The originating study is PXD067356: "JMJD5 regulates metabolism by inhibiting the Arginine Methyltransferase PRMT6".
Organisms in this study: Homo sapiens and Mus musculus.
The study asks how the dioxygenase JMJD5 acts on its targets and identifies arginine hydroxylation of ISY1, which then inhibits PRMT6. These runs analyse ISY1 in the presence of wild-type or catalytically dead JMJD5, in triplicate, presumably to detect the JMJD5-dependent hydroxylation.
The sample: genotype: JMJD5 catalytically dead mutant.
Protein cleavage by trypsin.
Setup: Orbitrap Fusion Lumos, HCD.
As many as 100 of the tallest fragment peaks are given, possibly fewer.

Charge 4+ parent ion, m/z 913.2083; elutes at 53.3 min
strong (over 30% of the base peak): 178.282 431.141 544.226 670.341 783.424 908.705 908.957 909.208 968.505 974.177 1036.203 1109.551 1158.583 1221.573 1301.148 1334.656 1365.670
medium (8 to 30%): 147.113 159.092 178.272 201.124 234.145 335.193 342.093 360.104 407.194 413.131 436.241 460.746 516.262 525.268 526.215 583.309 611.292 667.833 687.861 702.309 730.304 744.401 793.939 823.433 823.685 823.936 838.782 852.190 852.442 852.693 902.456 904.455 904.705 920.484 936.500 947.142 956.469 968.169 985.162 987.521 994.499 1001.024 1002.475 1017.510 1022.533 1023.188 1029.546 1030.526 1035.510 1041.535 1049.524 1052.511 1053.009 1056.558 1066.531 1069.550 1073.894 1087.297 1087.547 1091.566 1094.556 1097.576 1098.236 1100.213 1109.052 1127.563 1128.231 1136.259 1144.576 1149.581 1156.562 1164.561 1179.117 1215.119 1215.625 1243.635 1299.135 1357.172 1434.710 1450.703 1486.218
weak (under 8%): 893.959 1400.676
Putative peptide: EDDALWPPPDRVGRQELEIVIGDEHISFTTSK
Probability: 0.99
Other possibilities: n/a
Mods: none
Theoretical neutral mass: 3648.8060 Da
Observed mass: 3648.804 Da
Stretches of unproven order: E1-D2, P7-D10, R11-E18
What each peak is:
974.177	y26+++
909.208	prec-NH3++++ isotope
908.957	prec-NH3++++
670.341	y6
1365.670	b24++
1301.148	b23++
783.424	y7
1158.583	b20++
1221.573	y11
1036.203	y27+++
1334.656	y12
1109.551	b19++ isotope
544.226	b5
908.705	prec-H2O++++
431.141	b4
525.268	y9++
1053.009	b18++ isotope
956.469	b25+++
823.936	y29++++ 2nd isotope
460.746	y8++
730.304	b6
823.685	y29++++ isotope
920.484	y8
1215.625	b21++ isotope
1109.052	b19++
1052.511	b18++
147.113	y1
234.145	y2
823.433	y29++++
852.442	y30++++ isotope
516.262	y9-H2O++
838.782	y22+++
413.131	b4-H2O
667.833	y12++
852.693	y30++++ 2nd isotope
611.292	y11++
1243.635	b22++
1049.524	y9
360.104	b3
342.093	b3-H2O
335.193	y3
1215.119	b21++
526.215	b5-H2O
1164.561	y10
1073.894	y28+++
436.241	y4
583.309	y5
1097.576	y29+++
1149.581	b20-H2O++
702.309	a6
407.194	PPPD internal
201.124	IS internal
852.190	y30++++